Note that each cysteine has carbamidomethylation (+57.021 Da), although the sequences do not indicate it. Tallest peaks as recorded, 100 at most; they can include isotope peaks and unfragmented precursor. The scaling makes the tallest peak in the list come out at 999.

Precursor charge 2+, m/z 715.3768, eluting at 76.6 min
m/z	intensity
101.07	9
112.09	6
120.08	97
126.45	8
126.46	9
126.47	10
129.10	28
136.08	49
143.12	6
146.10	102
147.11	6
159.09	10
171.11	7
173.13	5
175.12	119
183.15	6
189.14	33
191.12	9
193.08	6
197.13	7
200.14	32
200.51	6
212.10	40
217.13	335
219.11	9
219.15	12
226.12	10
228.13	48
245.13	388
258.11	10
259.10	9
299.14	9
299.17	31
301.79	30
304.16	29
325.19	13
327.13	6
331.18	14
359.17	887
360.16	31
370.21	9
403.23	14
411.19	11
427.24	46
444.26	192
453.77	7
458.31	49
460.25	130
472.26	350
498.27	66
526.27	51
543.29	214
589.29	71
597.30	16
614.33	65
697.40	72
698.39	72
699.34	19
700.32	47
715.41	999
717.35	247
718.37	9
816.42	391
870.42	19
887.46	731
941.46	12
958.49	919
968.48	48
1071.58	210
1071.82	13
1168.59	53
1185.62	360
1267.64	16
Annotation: imm Q = 101.07, imm R-NH3 = 112.09, imm F = 120.08, int AV-CO = 143.12, a1 = 146.10, int AV = 171.11, y1 = 175.12, int NL-CO = 200.14, a2 = 217.13, int NL = 228.13, b2 = 245.13, int QE = 258.11, int ANL = 299.17, y2 = 304.16, a3 = 331.18, b3 = 359.17, int ANLA = 370.21, y3 = 403.23, a4 = 444.26, y4 = 460.25, b4 = 472.26, b5-NH3 = 526.27, b5 = 543.29, y5 = 589.29, b6-NH3 = 597.30, b6 = 614.33, y6-H2O = 699.34, y6-NH3 = 700.32, y6 = 717.35, y7 = 816.42, y8-NH3 = 870.42, y8 = 887.46, y9-NH3 = 941.46, y9 = 958.49, y10 = 1071.58, y11-NH3 = 1168.59, y11 = 1185.62
Top candidate: [Delta:H(2)C(2)]-FANLAAVQEGVER (0.80)
Neutral mass: 1428.739 Da

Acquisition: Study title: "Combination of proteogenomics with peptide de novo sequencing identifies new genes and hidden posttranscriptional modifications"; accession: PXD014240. Sample species: Sordaria macrospora. Experimental condition: strain: R19027 (wild type); genotype: wild type; genome: PRJNA391581; material: mycelium; time: 7 days; medium: BMM liquid medium; method: trypsin digestion, pH 8. The enzyme used for digestion was trypsin.